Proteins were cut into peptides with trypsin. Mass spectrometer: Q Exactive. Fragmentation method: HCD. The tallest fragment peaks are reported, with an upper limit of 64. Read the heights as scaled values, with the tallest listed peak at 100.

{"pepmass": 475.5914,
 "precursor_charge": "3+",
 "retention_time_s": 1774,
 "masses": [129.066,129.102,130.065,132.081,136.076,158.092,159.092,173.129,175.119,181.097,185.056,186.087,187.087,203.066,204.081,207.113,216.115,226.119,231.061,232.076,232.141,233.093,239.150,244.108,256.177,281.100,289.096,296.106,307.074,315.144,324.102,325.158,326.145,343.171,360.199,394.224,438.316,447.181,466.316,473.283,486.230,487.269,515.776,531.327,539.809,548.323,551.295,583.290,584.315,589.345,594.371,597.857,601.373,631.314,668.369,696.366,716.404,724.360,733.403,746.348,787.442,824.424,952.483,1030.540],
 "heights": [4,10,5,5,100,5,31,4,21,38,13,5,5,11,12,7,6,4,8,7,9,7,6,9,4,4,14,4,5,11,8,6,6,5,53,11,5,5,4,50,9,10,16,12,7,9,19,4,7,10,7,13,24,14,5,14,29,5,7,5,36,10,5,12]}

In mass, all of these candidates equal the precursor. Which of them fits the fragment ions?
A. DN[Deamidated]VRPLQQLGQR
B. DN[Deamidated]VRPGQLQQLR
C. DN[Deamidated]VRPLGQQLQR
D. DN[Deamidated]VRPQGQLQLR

(A)

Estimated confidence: 98%
Peak annotations: y3 = 360.199, y4 = 473.283, y1 = 175.119, b6 = 696.366, y10^2 = 597.857, a2 = 203.066, y10-NH3^2 = 589.345, b7 = 824.424, y9^2 = 548.323, b4 = 486.230, b2 = 231.061, y5-NH3 = 584.315, y9-NH3^2 = 539.809, a6 = 668.369, y1-NH3 = 158.092, b8 = 952.483, y3-NH3 = 343.171, internal-VRPL = 466.316